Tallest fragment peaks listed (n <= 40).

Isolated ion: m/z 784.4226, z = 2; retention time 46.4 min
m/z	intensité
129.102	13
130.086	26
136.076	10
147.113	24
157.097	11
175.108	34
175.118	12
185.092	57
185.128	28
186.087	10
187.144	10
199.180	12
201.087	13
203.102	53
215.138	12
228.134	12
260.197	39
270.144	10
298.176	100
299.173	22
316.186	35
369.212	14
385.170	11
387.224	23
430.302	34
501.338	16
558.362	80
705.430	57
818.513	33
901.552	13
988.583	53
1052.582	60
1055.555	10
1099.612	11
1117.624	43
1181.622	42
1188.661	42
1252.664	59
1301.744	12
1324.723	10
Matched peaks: [(147.113, "y_1 +K"), (260.197, "y_2 +I"), (430.302, "y_4 +GI"), (501.338, "y_5 +A"), (558.362, "y_6 +G"), (705.430, "y_7 +F"), (818.513, "y_8 +L"), (1052.582, "y_10 +SM(+15.99)"), (1181.622, "y_11 +E"), (1252.664, "y_12 +A"), (203.102, "b_2 +TT"), (316.186, "b_3 +L"), (387.224, "b_4 +A"), (129.102, "y_1-H2O"), (130.086, "y_1-NH3"), (901.552, "y_9-CH4SO"), (988.583, "y_10-CH4SO"), (1117.624, "y_11-CH4SO"), (1188.661, "y_12-CH4SO"), (1301.744, "y_13-CH4SO"), (185.092, "b_2-H2O"), (298.176, "b_3-H2O"), (369.212, "b_4-H2O"), (175.108, "a_2"), (185.128, "internal-LA"), (186.087, "internal-GAG"), (187.144, "internal-TL-CO"), (201.087, "internal-AE"), (215.138, "internal-TL"), (299.173, "internal-GAGI")]
Ranking:
1. TTLAESM(+15.99)LFGAGIIK - near certain, 99%
Mods: oxidation on M7; Chemical formula: C70H118N16O22S; Mass error: -1.3 ppm; Matched intensity: 91%; Cleavages seen: 11 of 14; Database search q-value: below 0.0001; Observed mass: 1566.831 Da; Residues the ladder does not order: S6-M7, G12-I13

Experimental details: The sample comes from Prevotella intermedia ATCC 25611 = DSM 20706. Recorded for this sample: strain: ATCC 25611; medium: brain-heart infusion and tryptic soy broth with hemin, vitamin K and cysteine; time: 24 h growth. For digestion, trypsin was used. Instrument = Orbitrap Fusion Lumos.